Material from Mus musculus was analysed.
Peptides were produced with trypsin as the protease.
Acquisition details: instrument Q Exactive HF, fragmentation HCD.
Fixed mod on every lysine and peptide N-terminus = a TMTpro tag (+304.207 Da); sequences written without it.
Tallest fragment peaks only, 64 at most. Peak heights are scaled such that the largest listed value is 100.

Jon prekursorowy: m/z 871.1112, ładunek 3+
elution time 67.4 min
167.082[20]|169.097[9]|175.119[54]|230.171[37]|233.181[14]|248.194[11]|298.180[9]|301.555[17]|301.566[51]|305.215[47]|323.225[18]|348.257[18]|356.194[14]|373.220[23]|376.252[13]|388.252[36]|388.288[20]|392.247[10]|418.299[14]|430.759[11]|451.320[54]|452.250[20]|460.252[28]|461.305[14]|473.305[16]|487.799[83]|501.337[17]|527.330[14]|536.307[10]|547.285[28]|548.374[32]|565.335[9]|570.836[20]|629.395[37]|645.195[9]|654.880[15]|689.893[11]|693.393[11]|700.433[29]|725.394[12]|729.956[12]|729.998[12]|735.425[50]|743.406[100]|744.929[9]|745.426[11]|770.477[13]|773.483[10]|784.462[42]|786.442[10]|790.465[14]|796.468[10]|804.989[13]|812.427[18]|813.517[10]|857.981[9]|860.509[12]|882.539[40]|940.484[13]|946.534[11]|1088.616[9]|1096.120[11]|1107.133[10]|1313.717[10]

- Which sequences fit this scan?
  - M(+15.99)LQALS(+79.97)PKQS(+79.97)PVSSPTR [secure]

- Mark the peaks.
  y7 at 743.406, y1 at 175.119, y11-H3PO4^2 at 735.425, tag ion at 305.215, b3-CH4SO at 629.395, b4-CH4SO at 700.433, y5 at 547.285, y4 at 460.252, y3 at 373.220, b1 at 452.250, y8-H3PO4 at 812.427, b2-CH4SO at 501.337, y3-NH3 at 356.194, y9-H3PO4 at 940.484, y7-H2O at 725.394, b6-H3PO4 at 946.534, b3 at 693.393, b5-CH4SO at 813.517, b2 at 565.335

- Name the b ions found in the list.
  b1, b2 and b3.

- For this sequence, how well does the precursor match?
  Error -0.8 ppm vs. calculated m/z 871.1119.

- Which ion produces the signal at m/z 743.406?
  The ion at m/z 743.406 is y7, corresponding to the last 7 residues (PVSSPTR), charge 1+.

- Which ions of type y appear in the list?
  y1, y3, y4, y5 and y7.